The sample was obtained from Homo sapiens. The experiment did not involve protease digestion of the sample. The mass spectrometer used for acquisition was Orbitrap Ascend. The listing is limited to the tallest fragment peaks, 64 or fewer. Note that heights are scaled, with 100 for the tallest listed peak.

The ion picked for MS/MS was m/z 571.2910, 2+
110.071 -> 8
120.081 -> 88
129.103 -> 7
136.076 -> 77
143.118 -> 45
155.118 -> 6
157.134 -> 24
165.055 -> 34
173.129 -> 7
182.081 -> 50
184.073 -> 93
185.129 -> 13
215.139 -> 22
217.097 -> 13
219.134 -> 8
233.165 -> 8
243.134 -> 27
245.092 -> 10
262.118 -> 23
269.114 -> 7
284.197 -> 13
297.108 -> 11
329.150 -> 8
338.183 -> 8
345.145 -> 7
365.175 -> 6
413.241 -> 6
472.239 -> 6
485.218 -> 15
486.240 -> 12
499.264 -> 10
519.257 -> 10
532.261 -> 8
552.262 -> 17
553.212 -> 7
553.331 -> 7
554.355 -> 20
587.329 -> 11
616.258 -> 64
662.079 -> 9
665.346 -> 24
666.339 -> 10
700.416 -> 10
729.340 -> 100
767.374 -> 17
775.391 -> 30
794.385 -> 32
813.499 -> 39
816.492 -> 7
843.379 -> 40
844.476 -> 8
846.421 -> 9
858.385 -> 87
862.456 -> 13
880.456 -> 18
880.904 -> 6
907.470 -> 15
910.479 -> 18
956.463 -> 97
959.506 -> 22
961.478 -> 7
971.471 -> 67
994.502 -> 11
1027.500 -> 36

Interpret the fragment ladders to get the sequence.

Converting the precursor at m/z 571.2910 (2+) to neutral mass gives 1140.567 Da.

y ions read from the C-terminal end; the starting point is water plus a proton (19.018):
y1 182.081: +163.063 = Y
y2 338.183: +156.102 = R
y3 485.218: +147.035 = M(+15.99)
y4 616.258: +131.040 = M
y5 729.340: +113.082 = L/I
y6 858.385: +129.045 = E
y7 971.471: +113.086 = L/I
From the final y ion to the full peptide (MH+): 170.10 = perhaps A + V, or G + L/I (order unknown)

The b series goes from the N-terminus, and its starting value is a proton (1.007):
b ion 284.197: +283.190 = an unread stretch
b ion 413.241: +129.044 = E

Partial sequence: {170.10}LELMM[Oxidation]RY. I and L are not distinguished.

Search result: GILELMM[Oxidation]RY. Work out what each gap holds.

GI weighs 170.106, for the gap of 170.10.
Whole peptide: calculated 1140.567 Da, measured 1140.567.

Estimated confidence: probable
Other candidates: GILELM[Oxidation]MRY | unlikely
Peaks accounted for under the best match: y5 729.340; y6 858.385; imm(Y) 136.076; y7 971.471; y4 616.258; y1 182.081; a2 143.118; y6-64 794.385; y5-64 665.346; y4-64 552.262; y3 485.218; y7-64 907.470; b3 284.197; y7^2 486.240; y2 338.183; y5^2 365.175; b8-17^2 472.239; b4 413.241
Further peaks fit a co-eluting peptide: LALGRFWDY (2+, m/z 570.80): b2 185.129; y2 297.108; y6 843.379; y7 956.463; b8 959.506; y8 1027.500